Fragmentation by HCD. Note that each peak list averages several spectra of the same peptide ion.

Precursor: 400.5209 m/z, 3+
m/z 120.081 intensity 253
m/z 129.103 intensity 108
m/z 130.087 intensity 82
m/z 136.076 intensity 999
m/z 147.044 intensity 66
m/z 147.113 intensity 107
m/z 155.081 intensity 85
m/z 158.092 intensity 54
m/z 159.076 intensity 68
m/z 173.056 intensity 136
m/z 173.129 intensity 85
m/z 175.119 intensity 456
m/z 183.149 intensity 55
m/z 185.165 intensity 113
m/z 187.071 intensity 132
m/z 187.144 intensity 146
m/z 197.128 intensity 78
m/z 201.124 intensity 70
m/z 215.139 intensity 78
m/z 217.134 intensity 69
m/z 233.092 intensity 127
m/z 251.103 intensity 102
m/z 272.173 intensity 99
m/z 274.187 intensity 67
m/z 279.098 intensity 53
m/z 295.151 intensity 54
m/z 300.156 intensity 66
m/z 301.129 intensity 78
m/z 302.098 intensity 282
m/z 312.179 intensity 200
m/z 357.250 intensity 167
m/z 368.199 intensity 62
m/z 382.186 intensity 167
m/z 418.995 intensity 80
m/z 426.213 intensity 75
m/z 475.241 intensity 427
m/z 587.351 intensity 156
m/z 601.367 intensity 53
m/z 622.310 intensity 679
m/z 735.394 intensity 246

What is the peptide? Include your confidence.
YDGEIFYHR
Estimated probability: 0.99

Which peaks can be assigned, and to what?
  175.119 y1 +R
  312.179 y2 +H
  475.241 y3 +Y
  622.310 y4 +F
  735.394 y5 +I
  368.199 y5++
  279.098 b2 +YD
  158.092 y1-NH3
  295.151 y2-NH3
  251.103 a2
  159.076 internal GE-CO
  173.056 internal DG
  187.071 internal GE
  300.156 internal GEI
  301.129 internal YH
  302.098 internal DGE
  120.081 F immonium
  136.076 Y immonium